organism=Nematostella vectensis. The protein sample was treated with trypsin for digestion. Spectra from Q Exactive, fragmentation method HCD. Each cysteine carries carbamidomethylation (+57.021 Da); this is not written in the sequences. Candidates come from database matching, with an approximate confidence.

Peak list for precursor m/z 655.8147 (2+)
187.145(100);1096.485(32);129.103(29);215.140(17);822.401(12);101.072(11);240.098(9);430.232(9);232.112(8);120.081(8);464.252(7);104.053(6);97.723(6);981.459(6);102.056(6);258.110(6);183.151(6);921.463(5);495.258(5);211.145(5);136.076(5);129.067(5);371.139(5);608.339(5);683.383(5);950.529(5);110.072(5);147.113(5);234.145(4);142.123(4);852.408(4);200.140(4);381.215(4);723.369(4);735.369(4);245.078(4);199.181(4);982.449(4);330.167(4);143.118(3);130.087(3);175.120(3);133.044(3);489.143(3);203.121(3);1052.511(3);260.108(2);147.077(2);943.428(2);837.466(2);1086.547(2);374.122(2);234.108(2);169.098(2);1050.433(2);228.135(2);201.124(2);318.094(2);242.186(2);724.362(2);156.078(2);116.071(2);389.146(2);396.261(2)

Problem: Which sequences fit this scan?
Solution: TIDEEDLNFSK
Assignment confidence: almost certain, 99%
Close rivals: none close

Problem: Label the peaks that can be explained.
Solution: y1 at 147.113; y2 at 234.145; y3 at 381.215; y4 at 495.258; y5 at 608.339; y6 at 723.369; y7 at 852.408; y8 at 981.459; y9 at 1096.485; b2 at 215.140; b3 at 330.167; y1-H2O at 129.103; y1-NH3 at 130.087; a2 at 187.145; LN-CO internal at 200.140; LN internal at 228.135; DE internal at 245.078; DEE internal at 374.122; immonium E at 102.056; immonium F at 120.081

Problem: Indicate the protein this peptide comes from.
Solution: Uncharacterized protein (NEMVEDRAFT_v1g197490, A7RI76), residues 618 to 628.

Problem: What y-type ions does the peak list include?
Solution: y1, y2, y3, y4, y5, y6, y7, y8 and y9.

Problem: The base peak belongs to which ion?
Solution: m/z 187.145 is due to a2, that is, the first 2 residues (TI), charge 1+, minus CO.